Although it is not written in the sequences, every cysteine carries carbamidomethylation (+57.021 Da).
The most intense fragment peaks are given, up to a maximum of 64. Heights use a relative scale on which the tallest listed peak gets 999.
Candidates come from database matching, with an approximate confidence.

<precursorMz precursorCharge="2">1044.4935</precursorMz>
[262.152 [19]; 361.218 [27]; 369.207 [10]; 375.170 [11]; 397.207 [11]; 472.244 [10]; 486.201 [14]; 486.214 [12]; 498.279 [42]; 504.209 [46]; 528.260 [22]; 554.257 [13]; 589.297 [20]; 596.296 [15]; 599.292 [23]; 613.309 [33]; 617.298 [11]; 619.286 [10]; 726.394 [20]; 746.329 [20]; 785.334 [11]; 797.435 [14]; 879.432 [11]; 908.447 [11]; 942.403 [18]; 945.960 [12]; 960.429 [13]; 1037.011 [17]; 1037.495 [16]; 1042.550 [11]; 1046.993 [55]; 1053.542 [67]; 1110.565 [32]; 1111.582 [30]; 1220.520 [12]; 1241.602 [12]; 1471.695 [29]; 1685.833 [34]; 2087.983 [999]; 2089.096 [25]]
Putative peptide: AMAETIETMGGQAALDHVSR [0.99]
Mods: none | Precursor error: -2.5 ppm | Protein's organism: Caulobacter vibrioides | Observed mass: 2086.972 Da | Stretches of unproven order: A1-E4, G11-Q12, S19-R20
Marked peaks: {"262.15": "y2", "361.22": "y3", "498.28": "y4", "613.31": "y5", "726.39": "y6", "797.44": "y7", "1053.54": "y10", "1110.57": "y11", "1241.60": "y12", "1471.70": "y14", "1685.83": "y16", "504.21": "b5", "617.30": "b6", "746.33": "b7", "1220.52": "b12", "486.20": "b5-18", "599.29": "b6-18", "960.43": "b9-18", "2087.98": "parent"}

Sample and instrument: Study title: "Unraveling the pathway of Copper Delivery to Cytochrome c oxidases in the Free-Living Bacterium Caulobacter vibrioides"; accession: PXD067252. Source species: Caulobacter vibrioides NA1000. Recorded for this sample: strain: NA1000; material: whole cells. Proteolytic enzyme: trypsin. The mass spectrometer was timsTOF Pro.